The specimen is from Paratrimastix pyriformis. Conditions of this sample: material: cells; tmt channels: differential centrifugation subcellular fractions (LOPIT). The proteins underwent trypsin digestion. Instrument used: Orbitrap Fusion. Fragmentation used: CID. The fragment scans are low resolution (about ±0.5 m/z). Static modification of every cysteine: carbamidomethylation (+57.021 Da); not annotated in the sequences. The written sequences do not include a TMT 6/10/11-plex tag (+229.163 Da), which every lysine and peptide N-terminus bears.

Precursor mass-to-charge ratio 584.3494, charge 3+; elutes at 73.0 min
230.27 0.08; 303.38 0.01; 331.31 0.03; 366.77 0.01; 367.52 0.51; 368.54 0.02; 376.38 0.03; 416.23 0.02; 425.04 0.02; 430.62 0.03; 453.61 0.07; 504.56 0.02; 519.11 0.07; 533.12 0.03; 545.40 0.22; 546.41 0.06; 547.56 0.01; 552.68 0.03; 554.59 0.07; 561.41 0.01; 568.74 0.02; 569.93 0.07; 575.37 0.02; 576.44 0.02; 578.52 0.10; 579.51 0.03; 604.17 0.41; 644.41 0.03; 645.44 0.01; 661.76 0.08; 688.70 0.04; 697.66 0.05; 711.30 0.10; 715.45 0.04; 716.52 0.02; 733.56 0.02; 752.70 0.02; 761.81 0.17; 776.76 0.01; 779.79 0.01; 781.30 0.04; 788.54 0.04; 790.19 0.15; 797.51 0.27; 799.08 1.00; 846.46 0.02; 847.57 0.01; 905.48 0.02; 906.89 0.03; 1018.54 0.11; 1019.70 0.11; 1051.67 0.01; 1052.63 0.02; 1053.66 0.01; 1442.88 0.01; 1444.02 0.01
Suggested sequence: TVDVAMGDKK 0.99
Molecular formula: C68[13C]12H138N15[15N]3O22S; Calculated monoisotopic mass: 1750.0267 Da; Error: -0.2 ppm; Intensity explained: 46%; Bonds covered: 9 of 9; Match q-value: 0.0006; Stretches of unproven order: none
Annotation: 331.31: b1+ | 367.52: y2++ | 376.38: y1+ | 425.04: y3++ | 519.11: y5++ | 545.40: b3+ or y6-H2O++ | 554.59: y6++ | 578.52: prec-H2O+++ | 604.17: y7++ | 644.41: b4+ | 645.44: b4+ M+1 | 661.76: y8++ | 688.70: b9++ | 711.30: y9++ | 715.45: b5+ | 716.52: b5+ M+1 | 733.56: y2+ | 846.46: b6+ | 1018.54: b8+ | 1019.70: y5-NH3+